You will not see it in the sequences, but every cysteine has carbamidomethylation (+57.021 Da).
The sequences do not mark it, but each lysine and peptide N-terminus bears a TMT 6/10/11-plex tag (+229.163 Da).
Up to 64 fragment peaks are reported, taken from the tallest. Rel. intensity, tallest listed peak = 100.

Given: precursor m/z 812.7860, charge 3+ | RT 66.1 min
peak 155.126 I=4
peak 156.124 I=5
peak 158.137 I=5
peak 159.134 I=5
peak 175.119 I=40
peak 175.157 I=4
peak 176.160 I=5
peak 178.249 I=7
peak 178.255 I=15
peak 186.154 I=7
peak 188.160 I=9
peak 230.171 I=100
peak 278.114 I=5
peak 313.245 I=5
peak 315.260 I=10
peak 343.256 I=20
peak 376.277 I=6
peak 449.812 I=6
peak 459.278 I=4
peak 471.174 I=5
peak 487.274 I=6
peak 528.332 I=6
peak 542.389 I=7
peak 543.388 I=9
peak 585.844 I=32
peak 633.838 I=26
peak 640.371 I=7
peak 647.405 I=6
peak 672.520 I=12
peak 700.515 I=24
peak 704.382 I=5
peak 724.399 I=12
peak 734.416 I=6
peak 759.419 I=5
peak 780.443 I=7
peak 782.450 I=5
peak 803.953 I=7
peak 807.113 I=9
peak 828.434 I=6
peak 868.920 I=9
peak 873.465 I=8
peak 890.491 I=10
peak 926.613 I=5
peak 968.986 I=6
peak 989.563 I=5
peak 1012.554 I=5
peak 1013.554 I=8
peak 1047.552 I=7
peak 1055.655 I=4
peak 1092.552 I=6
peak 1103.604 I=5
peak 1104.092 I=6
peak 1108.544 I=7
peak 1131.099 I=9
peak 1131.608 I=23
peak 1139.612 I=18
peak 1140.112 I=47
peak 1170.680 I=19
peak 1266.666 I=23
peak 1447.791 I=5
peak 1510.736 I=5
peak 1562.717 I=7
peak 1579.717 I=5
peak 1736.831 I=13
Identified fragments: cleaved tag (230.171), y1 (175.119), b6²⁺ (585.844), y8²⁺ (633.838), b2 (700.515), b13²⁺ (1131.608), y8 (1266.666), b1 (343.256), b6 (1170.680), y12 (1736.831), b8²⁺ (724.399), a2 (672.520), a1 (315.260), y5 (890.491), p-NH3³⁺ (807.113), y12²⁺ (868.920), y5-NH3 (873.465), y13²⁺ (1047.552), y3 (647.405), b5²⁺ (528.332), y10 (1510.736), y4-NH3 (759.419), int(PEED) (471.174), b8 (1447.791), y6 (989.563), b4 (926.613), int(YN) (278.114), y7 (1103.604), b5 (1055.655)
Top hit: LKPEEDYNVNEKDR
Certainty: high, 99%
Calculated mass: 2435.3265 Da; Mass error: +4.0 ppm; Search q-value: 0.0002; Organism: Desulfitobacterium hafniense; Stretches of unproven order: P3-E4, N10-E11, K12-D13

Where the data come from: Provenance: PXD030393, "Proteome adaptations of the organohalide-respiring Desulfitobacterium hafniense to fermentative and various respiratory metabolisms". The sample derives from Desulfitobacterium hafniense DCB-2. Recorded for this sample: strain: DCB-2; material: cells; extract: OFF-Gel peptide fraction; fraction: 02. Digestion protease: trypsin. Precursors were fragmented using HCD; instrument: Orbitrap Fusion Lumos.